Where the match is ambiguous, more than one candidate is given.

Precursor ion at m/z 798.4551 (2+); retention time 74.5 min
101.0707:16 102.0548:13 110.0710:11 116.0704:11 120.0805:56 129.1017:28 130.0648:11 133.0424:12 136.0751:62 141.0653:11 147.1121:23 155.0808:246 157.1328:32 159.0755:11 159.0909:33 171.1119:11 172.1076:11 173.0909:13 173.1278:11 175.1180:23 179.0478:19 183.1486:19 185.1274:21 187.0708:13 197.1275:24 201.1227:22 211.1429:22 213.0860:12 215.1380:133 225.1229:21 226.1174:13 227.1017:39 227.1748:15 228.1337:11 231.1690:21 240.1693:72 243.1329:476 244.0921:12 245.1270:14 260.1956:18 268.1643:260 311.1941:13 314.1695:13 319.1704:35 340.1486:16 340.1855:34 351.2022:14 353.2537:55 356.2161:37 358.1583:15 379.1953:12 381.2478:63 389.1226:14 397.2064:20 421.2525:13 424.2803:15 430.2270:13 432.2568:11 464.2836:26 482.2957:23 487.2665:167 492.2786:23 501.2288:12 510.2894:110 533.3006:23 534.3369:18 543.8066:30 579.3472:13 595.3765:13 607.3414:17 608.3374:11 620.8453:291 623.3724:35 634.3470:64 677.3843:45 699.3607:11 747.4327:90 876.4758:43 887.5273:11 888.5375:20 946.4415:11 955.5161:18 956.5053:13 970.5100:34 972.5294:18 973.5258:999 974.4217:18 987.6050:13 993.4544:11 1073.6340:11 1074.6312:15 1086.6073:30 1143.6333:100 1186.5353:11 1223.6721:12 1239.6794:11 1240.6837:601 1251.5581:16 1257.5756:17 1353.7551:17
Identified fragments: 175.1180 y1 | 319.1704 y3 | 432.2568 y4 | 533.3006 y5 | 634.3470 y6 | 747.4327 y7 | 876.4758 y8 | 973.5258 y9 | 487.2665 y9 2+ | 1086.6073 y10 | 543.8066 y10 2+ | 1143.6333 y11 | 1240.6837 y12 | 620.8453 y12 2+ | 1353.7551 y13 | 677.3843 y13 2+ | 243.1329 b2 | 356.2161 b3 | 510.2894 b5 | 623.3724 b6 | 430.2270 y8-NH3 2+ | 955.5161 y9-H2O | 956.5053 y9-NH3 | 225.1229 b2-H2O | 492.2786 b5-H2O | 215.1380 a2 | 482.2957 a5 | 595.3765 a6 | 155.0808 internal PG | 171.1119 internal GL | 183.1486 internal IP-CO | 211.1429 internal IP | 227.1017 internal PE | 268.1643 internal IPG | 340.1855 internal EIP | 381.2478 internal IPGL | 397.2064 internal EIPG | 607.3414 internal PGLPEL | 102.0548 immonium E
Proposed peptide: LEIPGLPELTTIGSR - firm, 99%
Modified residues: none; Calculated mass: 1594.8930 Da; Mass error: +1.6 ppm; Explained intensity: 79%; Bonds covered: 12 of 14; Observed mass: 1594.896 Da

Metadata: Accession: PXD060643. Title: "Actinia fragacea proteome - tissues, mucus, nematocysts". The sample was taken from Actinia fragacea. Recorded for this sample: extract: SDT buffer protein extract, trypsin digest. The peptides come from proteins digested with trypsin. Spectra were acquired on Q Exactive HF.